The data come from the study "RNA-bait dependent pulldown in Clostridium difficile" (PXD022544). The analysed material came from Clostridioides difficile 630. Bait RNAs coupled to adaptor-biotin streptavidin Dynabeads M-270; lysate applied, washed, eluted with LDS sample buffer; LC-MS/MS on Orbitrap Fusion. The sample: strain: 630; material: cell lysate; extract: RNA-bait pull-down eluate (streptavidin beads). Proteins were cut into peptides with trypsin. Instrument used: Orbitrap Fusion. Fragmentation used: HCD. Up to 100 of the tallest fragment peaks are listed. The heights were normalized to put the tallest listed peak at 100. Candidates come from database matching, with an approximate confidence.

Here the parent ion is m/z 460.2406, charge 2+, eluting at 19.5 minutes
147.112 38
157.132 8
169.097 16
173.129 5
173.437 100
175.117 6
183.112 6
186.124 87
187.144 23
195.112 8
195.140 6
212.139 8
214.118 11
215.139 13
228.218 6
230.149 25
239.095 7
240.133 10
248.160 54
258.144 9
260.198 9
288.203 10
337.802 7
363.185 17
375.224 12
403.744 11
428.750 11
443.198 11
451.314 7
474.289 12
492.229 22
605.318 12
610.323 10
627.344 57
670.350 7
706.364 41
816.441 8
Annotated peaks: 147.112 -> y1 +K, 248.160 -> y2 +T, 363.185 -> y3 +D, 492.229 -> y4 +E, 605.318 -> y5 +I, 706.364 -> y6 +T, 214.118 -> b2 +NV, 230.149 -> y2-H2O, 186.124 -> a2, 187.144 -> internal-TI-CO, 215.139 -> internal-TI
Candidate: NVTIEDTK, 99%
PTMs: none
Formula: C38H66N10O16
Precursor mass error: +0.9 ppm
Explained intensity: 48%
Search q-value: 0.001
Organism: Clostridioides difficile